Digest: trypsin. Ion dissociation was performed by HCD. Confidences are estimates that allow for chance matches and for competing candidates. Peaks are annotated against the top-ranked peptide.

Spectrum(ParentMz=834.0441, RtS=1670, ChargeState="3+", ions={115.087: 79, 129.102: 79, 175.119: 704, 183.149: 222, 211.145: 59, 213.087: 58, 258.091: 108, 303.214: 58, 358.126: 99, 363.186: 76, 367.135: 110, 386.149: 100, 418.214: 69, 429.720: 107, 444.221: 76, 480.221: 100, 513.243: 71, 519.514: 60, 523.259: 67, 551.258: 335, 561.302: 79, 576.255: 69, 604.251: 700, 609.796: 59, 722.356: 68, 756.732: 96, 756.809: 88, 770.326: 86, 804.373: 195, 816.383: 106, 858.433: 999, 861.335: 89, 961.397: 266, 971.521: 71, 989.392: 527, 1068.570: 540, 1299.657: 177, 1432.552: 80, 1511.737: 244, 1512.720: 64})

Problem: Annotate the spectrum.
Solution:
175.119,y1+
303.214,y2+
561.302,y4+
858.433,y7+
429.720,y7++
971.521,y8+
1068.570,y9+
1299.657,y12+
1511.737,y14+
444.221,b4+
604.251,b5+
861.335,b7+
989.392,b8+
1432.552,b13+
576.255,a5+
961.397,a8+
183.149,PL-CO internal
211.145,PL internal
213.087,PD internal
258.091,C(cam)P internal
386.149,PC(cam)Q internal

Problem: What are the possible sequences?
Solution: RSEAC(cam)PC(cam)QPDSGSPLPAEEEKR (99%)

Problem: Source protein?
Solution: Protein scribble homolog (SCRIB, Q14160, Homo sapiens), residues 492 to 513.